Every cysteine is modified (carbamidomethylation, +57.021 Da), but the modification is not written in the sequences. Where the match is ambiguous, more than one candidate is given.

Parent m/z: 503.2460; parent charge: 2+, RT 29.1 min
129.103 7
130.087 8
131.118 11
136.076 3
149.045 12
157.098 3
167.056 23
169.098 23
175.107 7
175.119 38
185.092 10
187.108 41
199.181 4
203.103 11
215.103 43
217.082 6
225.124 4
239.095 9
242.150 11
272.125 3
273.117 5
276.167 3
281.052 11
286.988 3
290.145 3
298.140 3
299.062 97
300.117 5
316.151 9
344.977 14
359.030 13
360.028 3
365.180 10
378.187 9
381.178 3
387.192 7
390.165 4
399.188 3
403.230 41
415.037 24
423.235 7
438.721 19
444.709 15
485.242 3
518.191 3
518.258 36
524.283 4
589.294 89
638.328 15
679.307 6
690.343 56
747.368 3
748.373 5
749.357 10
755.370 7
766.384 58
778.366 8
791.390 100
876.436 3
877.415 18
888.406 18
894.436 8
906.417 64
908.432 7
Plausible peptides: {"VDTTADLDR": "very high, 99%"}
Mods: none
Monoisotopic mass: 1004.4775 Da
Matched intensity: 54%
Backbone bonds with an ion: 8 of 8
Species: Homo sapiens
Interpreted peaks:
- 175.119: y(1)
- 290.145: y(2)
- 403.230: y(3)
- 518.258: y(4)
- 589.294: y(5)
- 690.343: y(6)
- 791.390: y(7)
- 906.417: y(8)
- 215.103: b(2)
- 316.151: b(3)
- 273.117: y(2)-NH3
- 387.192: y(7)-H2O++
- 888.406: y(8)-H2O
- 444.709: y(8)-H2O++
- 298.140: b(3)-H2O
- 399.188: b(4)-H2O
- 187.108: a(2)
- 175.107: internal TT-CO
- 185.092: internal TT-H2O
- 203.103: internal TT
- 217.082: internal DT

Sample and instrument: The material is from Homo sapiens. The fragments were produced by HCD.